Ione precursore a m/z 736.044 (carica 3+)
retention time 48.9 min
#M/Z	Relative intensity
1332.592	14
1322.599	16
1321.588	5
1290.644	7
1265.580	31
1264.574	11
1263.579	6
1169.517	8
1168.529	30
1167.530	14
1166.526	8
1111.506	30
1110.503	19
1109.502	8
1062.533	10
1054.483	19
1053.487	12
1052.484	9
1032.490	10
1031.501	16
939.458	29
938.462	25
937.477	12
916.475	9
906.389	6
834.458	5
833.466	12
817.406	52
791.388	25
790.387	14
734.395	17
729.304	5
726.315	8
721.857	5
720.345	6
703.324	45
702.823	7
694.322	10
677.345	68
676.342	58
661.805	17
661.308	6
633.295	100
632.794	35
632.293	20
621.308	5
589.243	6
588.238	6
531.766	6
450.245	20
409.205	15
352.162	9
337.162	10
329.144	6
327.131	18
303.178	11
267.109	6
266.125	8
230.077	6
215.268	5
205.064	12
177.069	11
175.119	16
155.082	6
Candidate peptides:
1. GAHAINGLVNDIDVPADKDSGK: high
Modified residues: none | Molecular formula: C93H152N28O34 | Calculated mass: 2205.1026 Da | Intensity explained: 26% | Taxon: Ectocarpus siliculosus | Residues the ladder does not order: G1-H3, N6-G7, N10-D11, A16-K22
Explained peaks: 266.125 b3+; 329.144 int VND; 337.162 b4+; 352.162 y7-NH3++; 409.205 y8++; 450.245 b5+; 531.766 b11++; 621.308 b7+; 632.293 y6-NH3+; 703.324 y7-NH3+; 720.345 y7+; 734.395 b8+; 817.406 y8+; 833.466 b9+; 916.475 y9+; 1031.501 y10+; 1062.533 b11+; 1290.644 b13+

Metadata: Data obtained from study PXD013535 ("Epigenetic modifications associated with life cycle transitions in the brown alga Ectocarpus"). The origin of the sample is Ectocarpus siliculosus. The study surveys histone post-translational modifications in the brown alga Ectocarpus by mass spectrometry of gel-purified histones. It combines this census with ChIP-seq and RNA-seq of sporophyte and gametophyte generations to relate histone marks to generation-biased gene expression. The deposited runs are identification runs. The sample: strain: Ec32; material: histones from isolated nuclei; extract: acid-extracted histones, SDS-PAGE gel band, protease digest. Enzyme: trypsin. Instrument = Q Exactive HF-X; fragmentation = HCD.